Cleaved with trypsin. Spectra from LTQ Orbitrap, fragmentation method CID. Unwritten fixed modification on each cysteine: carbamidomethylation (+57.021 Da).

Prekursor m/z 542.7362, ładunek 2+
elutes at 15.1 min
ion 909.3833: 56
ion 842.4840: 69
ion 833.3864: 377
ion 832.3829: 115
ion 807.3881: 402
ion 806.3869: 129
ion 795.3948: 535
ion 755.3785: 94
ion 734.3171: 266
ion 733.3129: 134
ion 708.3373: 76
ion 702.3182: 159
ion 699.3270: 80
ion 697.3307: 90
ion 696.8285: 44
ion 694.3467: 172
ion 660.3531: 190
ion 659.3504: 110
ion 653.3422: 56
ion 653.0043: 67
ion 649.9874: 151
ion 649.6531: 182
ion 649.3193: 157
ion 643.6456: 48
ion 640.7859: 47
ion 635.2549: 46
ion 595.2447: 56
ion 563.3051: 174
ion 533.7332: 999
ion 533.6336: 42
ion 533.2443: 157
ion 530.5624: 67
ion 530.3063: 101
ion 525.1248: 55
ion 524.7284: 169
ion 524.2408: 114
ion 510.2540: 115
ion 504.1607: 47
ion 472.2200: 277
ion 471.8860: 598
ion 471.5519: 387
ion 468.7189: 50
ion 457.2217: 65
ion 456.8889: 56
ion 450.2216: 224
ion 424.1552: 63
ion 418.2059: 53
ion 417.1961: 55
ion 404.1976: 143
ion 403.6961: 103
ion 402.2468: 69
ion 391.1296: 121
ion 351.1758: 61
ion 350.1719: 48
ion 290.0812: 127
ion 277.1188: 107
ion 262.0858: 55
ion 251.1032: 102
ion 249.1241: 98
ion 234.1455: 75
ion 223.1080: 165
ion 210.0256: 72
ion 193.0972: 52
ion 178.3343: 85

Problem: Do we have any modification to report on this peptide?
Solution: Nope.

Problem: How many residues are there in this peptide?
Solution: 9 residues.

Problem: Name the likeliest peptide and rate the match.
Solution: CETMLSESK
Confidence: secure, 99%
Next best: none

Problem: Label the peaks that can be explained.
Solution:
  234.1455 y2
  262.0858 a2
  290.0812 b2
  391.1296 b3
  417.1961 int. LSES
  450.2216 y4
  504.1607 b4-H2O
  533.7332 precursor-H2O²⁺
  563.3051 y5
  635.2549 b5
  694.3467 y6
  795.3948 y7